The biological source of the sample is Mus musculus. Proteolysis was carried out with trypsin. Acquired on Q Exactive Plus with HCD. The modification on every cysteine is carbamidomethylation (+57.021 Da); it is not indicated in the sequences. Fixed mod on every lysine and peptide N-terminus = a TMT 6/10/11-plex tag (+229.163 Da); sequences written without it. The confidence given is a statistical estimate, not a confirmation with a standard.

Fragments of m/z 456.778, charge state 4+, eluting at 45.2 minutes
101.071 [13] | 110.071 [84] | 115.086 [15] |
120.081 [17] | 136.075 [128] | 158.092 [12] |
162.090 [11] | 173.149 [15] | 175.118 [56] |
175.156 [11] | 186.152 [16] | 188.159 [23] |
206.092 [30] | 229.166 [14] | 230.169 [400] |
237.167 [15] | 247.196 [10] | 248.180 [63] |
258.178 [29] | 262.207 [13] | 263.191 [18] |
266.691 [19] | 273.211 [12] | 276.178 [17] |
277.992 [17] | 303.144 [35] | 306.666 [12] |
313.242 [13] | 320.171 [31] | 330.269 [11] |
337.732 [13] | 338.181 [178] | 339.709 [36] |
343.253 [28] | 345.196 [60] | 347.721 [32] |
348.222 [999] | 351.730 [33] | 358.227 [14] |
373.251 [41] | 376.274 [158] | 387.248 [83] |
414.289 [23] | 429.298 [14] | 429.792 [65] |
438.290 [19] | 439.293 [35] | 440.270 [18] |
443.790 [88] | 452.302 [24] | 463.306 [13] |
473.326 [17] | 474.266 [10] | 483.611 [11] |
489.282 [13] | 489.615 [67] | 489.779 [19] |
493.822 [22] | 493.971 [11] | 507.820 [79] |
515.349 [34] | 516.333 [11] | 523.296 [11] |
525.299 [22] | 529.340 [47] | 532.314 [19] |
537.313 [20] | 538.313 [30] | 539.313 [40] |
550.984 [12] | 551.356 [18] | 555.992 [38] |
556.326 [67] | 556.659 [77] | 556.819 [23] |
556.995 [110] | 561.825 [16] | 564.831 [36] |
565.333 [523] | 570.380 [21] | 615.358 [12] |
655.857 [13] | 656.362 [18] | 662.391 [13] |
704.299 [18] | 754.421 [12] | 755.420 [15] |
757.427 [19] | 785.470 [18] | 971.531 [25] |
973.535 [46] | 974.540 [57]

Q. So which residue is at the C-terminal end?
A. K (lysine).

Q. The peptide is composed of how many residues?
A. Peptide length = 9 residues.

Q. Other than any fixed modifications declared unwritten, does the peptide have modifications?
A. No, there is none to report.

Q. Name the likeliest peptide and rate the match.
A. DKALQDYRK, probability 0.99

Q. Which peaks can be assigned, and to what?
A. y3²⁺ (348.222), b6²⁺ (565.333), intact tag (230.169), y1 (376.274), immonium Y (136.075), b4²⁺ (443.790), b3²⁺ (387.248), b5²⁺ (507.820), b6-H2O²⁺ (556.326), b1 (345.196), y3-NH3²⁺ (339.709), y2-NH3 (515.349), b2²⁺ (351.730), internal-YR (320.171), y2-NH3²⁺ (258.178), b6-NH3²⁺ (556.819), y2²⁺ (266.691), y7²⁺ (561.825), internal-KA (429.298), immonium Q (101.071), y8³⁺ (493.971), b8³⁺ (483.611)